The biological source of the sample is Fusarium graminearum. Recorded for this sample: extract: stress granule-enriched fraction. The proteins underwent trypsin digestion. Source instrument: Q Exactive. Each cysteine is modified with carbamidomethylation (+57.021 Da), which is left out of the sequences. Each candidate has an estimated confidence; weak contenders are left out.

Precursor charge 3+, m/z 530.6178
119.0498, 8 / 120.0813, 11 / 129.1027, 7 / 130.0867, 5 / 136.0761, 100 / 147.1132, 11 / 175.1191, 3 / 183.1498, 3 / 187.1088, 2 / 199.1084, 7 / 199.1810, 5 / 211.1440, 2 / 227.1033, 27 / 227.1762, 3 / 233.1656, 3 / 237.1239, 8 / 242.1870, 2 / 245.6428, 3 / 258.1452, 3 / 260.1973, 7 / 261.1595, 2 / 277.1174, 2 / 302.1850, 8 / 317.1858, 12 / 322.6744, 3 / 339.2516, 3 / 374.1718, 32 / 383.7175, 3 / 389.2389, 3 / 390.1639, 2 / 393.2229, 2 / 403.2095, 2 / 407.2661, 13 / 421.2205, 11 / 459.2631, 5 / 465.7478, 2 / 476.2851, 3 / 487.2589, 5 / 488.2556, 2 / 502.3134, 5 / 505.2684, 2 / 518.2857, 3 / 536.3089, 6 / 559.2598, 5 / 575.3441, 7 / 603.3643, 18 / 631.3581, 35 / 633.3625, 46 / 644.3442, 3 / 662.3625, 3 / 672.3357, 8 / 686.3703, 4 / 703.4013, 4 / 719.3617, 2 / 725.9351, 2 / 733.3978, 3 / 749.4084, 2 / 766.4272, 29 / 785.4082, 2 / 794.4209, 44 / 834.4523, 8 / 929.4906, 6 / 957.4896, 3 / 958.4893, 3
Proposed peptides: {"TYRPIYYPEFLK": "99%"}
Chemical formula: C79H112N16O19; Precursor mass error: +1.6 ppm; Share of listed intensity explained: 79%; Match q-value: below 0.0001; Precursor neutral mass: 1588.832 Da
Peak annotations:
120.0813	immonium F
129.1027	y1-H2O
130.0867	y1-NH3
136.0761	immonium Y
147.1132	y1
183.1498	int. PI-CO
199.1084	int. PE-CO
211.1440	int. PI
227.1033	int. PE
233.1656	int. FL-CO
237.1239	a2
242.1870	y2-H2O
260.1973	y2
261.1595	int. FL
277.1174	int. EF
317.1858	y5 2+
374.1718	int. PEF
390.1639	int. YPE
393.2229	a3
403.2095	b3-H2O
407.2661	y3
421.2205	b3
487.2589	int. PEFL
536.3089	y4
603.3643	a5
631.3581	b5
633.3625	y5
766.4272	a6
794.4209	b6
929.4906	a7
957.4896	b7
958.4893	b7 isotope